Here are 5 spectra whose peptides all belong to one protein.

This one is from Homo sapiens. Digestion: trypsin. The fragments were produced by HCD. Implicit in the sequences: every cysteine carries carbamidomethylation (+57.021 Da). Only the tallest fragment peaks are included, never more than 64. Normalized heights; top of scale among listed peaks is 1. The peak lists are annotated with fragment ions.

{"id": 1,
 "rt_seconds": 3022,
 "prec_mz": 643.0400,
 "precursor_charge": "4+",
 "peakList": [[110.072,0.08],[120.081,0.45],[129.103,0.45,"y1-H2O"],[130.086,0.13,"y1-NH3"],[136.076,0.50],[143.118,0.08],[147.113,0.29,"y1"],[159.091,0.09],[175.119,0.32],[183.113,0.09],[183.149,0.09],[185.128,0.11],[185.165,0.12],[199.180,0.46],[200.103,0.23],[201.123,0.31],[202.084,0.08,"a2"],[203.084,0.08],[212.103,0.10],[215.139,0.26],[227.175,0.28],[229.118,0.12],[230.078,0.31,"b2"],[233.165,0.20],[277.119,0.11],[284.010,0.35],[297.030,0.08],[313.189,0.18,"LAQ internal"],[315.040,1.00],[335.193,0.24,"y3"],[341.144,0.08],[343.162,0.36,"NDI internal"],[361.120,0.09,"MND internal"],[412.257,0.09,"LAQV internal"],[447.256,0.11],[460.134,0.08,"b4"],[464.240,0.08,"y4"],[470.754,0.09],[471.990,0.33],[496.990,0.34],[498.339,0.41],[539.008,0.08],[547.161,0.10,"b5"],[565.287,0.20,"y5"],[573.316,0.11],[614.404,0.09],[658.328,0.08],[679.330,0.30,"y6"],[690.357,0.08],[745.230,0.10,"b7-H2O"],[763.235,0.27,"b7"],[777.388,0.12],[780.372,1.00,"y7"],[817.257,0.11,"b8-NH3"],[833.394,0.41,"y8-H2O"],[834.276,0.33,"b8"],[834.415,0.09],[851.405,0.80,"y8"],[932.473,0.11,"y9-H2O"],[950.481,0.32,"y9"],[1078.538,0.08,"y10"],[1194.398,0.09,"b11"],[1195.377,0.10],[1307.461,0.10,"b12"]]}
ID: NDDDSSEAMNDILAQVATNTETSK - good

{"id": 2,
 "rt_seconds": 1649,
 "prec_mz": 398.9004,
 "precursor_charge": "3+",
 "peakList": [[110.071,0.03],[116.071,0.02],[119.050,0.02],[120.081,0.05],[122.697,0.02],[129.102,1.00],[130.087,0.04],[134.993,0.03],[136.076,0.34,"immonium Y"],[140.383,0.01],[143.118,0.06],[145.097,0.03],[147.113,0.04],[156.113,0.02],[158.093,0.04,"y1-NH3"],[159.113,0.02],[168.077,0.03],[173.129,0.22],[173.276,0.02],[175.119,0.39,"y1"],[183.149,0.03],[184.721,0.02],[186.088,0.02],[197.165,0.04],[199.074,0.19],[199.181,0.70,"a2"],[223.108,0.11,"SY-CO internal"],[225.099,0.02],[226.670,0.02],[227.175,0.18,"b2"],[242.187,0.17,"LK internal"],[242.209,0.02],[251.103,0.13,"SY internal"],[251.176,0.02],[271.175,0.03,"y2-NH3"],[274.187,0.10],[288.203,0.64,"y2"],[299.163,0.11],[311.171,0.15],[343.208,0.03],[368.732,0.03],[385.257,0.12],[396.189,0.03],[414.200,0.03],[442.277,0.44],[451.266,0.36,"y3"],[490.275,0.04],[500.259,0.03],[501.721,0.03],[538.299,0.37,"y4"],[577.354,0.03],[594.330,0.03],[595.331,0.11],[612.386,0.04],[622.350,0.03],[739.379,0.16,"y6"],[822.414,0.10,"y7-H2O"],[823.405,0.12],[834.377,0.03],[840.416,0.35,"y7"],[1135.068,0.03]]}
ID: LLKTSNSYLR - firm

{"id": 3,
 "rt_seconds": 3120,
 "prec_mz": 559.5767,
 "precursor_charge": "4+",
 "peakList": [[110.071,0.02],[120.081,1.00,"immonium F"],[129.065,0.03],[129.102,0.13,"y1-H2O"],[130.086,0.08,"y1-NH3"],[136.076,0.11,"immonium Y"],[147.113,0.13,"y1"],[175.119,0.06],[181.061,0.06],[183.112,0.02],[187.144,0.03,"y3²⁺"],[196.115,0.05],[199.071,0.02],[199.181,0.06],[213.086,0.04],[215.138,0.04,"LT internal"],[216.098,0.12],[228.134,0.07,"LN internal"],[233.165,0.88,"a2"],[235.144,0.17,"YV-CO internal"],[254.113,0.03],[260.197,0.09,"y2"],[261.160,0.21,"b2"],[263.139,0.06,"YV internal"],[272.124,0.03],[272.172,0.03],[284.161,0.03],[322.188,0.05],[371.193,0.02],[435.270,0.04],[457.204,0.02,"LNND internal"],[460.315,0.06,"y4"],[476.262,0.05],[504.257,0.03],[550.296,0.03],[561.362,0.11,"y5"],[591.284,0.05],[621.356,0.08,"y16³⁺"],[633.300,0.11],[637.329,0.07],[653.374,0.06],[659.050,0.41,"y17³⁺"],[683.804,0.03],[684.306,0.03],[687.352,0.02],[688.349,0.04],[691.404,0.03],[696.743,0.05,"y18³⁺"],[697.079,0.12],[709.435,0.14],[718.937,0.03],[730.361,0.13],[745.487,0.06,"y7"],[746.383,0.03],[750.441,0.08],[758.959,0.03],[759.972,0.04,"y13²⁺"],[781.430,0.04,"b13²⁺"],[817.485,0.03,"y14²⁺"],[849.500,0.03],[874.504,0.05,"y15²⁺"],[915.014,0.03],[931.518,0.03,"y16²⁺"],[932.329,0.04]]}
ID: FLLNNDKNIRYVALTSLLK - firm

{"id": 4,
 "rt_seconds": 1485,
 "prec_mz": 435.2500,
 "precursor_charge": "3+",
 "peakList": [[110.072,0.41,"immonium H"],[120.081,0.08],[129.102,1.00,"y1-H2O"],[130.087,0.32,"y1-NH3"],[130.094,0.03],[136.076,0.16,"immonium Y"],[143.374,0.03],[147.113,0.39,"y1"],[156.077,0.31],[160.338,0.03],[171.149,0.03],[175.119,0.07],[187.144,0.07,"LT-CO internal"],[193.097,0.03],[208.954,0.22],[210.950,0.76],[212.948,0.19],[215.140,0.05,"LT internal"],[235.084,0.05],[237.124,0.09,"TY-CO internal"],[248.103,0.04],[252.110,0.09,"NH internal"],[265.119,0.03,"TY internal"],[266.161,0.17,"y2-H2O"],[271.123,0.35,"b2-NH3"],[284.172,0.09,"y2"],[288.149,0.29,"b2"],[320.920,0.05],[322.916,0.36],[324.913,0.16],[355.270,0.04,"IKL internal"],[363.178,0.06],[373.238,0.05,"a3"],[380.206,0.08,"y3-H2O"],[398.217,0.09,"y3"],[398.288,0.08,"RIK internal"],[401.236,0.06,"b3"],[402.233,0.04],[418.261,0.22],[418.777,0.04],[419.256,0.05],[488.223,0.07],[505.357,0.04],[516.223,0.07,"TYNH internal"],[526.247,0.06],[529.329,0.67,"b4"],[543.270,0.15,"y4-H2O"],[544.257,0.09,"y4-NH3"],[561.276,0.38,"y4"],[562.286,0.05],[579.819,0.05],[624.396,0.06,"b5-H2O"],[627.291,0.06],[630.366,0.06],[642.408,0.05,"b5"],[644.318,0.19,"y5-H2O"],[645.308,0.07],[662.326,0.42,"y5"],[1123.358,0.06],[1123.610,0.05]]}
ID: MRIKLTYNHK - firm

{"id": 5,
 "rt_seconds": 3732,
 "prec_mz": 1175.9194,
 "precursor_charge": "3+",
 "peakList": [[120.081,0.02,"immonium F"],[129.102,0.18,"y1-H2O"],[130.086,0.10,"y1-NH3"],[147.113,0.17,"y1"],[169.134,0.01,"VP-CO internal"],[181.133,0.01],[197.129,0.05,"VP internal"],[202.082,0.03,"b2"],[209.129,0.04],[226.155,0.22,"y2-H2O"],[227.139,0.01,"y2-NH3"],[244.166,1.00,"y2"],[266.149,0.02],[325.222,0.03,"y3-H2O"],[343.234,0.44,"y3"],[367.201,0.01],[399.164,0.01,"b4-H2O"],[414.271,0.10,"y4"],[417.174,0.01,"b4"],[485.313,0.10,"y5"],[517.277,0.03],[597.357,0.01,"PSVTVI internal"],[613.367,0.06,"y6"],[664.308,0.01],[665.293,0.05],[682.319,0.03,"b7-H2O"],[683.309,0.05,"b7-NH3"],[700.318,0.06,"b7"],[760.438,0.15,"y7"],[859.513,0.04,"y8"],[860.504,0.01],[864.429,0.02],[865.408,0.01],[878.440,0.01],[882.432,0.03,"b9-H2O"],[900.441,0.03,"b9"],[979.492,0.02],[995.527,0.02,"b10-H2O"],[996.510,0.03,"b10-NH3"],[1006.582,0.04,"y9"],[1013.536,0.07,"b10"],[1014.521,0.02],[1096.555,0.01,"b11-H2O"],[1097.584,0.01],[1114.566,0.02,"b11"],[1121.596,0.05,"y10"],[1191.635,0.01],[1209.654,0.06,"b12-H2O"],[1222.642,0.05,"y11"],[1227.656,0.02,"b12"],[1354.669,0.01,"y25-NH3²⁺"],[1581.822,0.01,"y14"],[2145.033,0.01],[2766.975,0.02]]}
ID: SNTNPSVTVITIQASNSTELDMTDFVFQAAVPK - firm

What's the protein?
AP-1 complex subunit gamma-1 (AP1G1, O43747).

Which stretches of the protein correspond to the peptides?
LLKTSNSYLR (145-154), NDDDSSEAMNDILAQVATNTETSK (259-282), FLLNNDKNIRYVALTSLLK (316-334), SNTNPSVTVITIQASNSTELDMTDFVFQAAVPK (724-756), MRIKLTYNHK (794-803).

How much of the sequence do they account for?
The coverage comes to 96 of 822 residues, or 12%.